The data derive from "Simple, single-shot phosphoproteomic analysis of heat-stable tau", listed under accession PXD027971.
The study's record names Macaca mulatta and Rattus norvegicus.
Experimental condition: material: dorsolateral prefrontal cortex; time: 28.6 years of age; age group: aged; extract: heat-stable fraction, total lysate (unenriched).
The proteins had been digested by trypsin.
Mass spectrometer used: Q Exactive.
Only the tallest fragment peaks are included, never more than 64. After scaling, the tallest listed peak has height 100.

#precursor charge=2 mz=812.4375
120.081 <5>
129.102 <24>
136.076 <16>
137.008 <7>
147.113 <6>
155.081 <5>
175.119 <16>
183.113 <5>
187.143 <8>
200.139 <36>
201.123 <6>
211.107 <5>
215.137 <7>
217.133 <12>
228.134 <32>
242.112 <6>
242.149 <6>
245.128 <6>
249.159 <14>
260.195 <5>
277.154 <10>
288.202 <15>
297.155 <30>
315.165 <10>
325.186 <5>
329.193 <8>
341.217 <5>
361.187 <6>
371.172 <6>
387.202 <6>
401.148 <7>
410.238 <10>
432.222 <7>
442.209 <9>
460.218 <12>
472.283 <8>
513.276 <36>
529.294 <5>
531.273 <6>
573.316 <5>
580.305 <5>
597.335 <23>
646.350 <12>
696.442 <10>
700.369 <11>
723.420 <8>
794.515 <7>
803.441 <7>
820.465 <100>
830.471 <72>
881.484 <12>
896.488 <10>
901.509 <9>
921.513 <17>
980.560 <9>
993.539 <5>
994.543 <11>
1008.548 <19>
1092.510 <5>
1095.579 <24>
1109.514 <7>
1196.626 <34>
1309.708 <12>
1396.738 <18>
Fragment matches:
155.081	int PG
175.119	y1
183.113	int LS-H2O
187.143	int LT-CO
200.139	a2
201.123	int LS
211.107	b2-NH3
215.137	int LT
228.134	b2
242.112	int SPG
297.155	b3-H2O
315.165	b3
329.193	y3
410.238	b4-H2O
513.276	y5
529.294	b5
646.350	y13-H2O^2
723.420	y7
820.465	y8
921.513	y9
1008.548	y10
1095.579	y11
1196.626	y12
1309.708	y13
1396.738	y14
Candidate peptides:
1. NLSLTSSTPPLPSPGR (secure)
Monoisotopic mass: 1622.8628 Da
Cleavages seen: 11 of 15
Protein: WAS/WASL-interacting protein family member 1 (WIPF1, A0A5F8A7L2)
Location: 364-379
Measured neutral mass: 1622.860 Da
Residues whose order the peaks leave open: N1-L2, P10-L11, P12-S13, P14-G15